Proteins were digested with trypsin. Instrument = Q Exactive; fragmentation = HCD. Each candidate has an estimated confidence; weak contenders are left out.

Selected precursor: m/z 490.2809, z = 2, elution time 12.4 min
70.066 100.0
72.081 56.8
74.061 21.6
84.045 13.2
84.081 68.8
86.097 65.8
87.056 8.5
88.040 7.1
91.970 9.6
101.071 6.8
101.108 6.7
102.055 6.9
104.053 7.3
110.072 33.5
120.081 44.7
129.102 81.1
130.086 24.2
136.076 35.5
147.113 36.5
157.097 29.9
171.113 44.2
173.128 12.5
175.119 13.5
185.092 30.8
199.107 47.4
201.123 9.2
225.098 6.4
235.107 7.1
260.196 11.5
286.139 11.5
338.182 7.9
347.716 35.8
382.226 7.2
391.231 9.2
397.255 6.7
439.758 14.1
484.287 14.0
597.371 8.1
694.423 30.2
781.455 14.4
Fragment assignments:
147.113,y1 +K
260.196,y2 +L
397.255,y3 +H
484.287,y4 +S
597.371,y5 +I
694.423,y6 +P
347.716,y6(2+)
781.455,y7 +S
391.231,y7(2+)
439.758,y8(2+) +P
199.107,b2 +TP
286.139,b3 +S
129.102,y1-18
130.086,y1-17
382.226,y7-18(2+)
74.061,a1
171.113,a2
157.097,int PS-28
173.128,int IS-28
185.092,int PS
201.123,int IS
225.098,int SH
338.182,int ISH
70.066,immonium P
84.081,immonium K-17
86.097,immonium L/I
101.108,immonium K
110.072,immonium H
ID: TPSPISHLK
ID confidence: 99%
Runners-up: none close
PTMs: none
Molecular formula: C44H74N12O13
Calculated mass: 978.5498 Da
Share of listed intensity explained: 78%
Bond coverage: 8 of 8
Observed mass: 978.547 Da